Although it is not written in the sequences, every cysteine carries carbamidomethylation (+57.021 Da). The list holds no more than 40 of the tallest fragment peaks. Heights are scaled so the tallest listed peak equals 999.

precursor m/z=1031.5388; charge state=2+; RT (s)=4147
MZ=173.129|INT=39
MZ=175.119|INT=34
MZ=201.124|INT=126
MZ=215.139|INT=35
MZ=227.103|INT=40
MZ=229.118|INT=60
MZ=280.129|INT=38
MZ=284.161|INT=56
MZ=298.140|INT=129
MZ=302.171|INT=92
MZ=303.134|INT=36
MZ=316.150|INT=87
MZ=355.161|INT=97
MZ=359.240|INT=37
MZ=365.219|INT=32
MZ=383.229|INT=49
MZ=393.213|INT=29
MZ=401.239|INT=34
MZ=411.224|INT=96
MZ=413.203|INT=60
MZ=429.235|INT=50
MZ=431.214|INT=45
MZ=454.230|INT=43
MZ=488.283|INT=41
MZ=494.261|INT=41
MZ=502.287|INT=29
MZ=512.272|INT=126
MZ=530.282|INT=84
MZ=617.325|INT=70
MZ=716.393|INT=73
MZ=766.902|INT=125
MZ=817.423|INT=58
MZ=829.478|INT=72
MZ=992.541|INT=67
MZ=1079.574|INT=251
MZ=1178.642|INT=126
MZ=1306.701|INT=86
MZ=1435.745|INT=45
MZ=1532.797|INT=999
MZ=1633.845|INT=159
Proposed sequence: EVSLTPEQVSYLVEEAIR (99%)
Chemical formula: C91H148N22O32
Precursor mass error: +0.0 ppm
Intensity explained: 90%
Order taken from the database: E1-V2, A16-I17
Marked peaks: y13 (1532.797) | y9 (1079.574) | y14 (1633.845) | b3-H2O (298.140) | b5-H2O (512.272) | a2 (201.124) | y10 (1178.642) | y13(2+) (766.902) | PEQ internal (355.161) | b4-H2O (411.224) | SLT internal (302.171) | b3 (316.150) | y11 (1306.701) | b5 (530.282) | y6 (716.393) | y7 (829.478) | y5 (617.325) | y8 (992.541) | b2 (229.118) | y14(2+) (817.423) | SLT-H2O internal (284.161) | b4 (429.235) | y12 (1435.745) | PEQV internal (454.230) | y4 (488.283) | PE internal (227.103) | y3 (359.240) | LT internal (215.139) | y1 (175.119) | a4 (401.239) | a5 (502.287)

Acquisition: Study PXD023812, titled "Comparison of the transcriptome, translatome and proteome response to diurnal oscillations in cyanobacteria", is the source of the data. Sample species: Synechocystis sp. PCC 6803 substr. GT-I. Sample details: strain: PCC 6803 substrain GT-I; material: cells; medium: BG-11; setting: turbidostat photobioreactor, artificial day-night light regime, 7% CO2. Digestion was done with trypsin. Fragmentation by HCD; spectra measured on Q Exactive HF.